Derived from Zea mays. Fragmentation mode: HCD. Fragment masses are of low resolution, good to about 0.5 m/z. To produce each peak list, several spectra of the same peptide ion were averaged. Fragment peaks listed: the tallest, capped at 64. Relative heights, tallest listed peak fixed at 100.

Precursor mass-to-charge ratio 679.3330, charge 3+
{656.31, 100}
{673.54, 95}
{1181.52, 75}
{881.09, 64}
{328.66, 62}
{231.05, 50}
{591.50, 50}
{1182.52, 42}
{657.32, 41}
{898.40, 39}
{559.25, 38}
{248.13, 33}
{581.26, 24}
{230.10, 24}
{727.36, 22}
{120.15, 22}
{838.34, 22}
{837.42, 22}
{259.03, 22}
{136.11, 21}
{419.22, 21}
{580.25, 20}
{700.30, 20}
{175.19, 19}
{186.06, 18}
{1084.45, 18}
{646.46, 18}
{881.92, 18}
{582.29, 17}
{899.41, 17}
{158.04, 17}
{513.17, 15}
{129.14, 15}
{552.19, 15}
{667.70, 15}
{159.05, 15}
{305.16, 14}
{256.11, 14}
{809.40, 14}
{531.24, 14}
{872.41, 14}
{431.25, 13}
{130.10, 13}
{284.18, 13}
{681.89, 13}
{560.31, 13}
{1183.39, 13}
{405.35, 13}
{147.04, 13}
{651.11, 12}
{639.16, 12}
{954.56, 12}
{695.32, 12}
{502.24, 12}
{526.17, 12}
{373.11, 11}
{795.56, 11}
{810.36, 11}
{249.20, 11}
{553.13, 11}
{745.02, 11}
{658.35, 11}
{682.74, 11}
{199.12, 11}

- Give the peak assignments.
  120.15 is imm F; 158.04 is y1-NH3; 159.05 is imm W; 175.19 is y1; 248.13 is a2; 259.03 is b2-NH3; 305.16 is a3; 328.66 is y7++; 373.11 is b4-NH3; 431.25 is y4; 502.24 is y5; 559.25 is y6; 560.31 is y6 isotope; 591.50 is y12++; 646.46 is b13-H2O++; 656.31 is y7; 657.32 is y7 isotope; 673.54 is precursor-H2O+++; 681.89 is b14-H2O++; 700.30 is b8-H2O; 727.36 is y8; 745.02 is y15++; 795.56 is y16++; 837.42 is b9-H2O; 838.34 is b9-NH3; 881.09 is y19++; 898.40 is y10; 899.41 is y10 isotope; 954.56 is y20++; 1084.45 is y11; 1181.52 is y12; 1182.52 is y12 isotope

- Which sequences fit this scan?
  #1 QFGGGTLGHPWGNAPGAAANR (prob. 99%)

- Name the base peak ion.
  That peak, m/z 656.31, is y7: the last 7 residues (PGAAANR), charge 1+.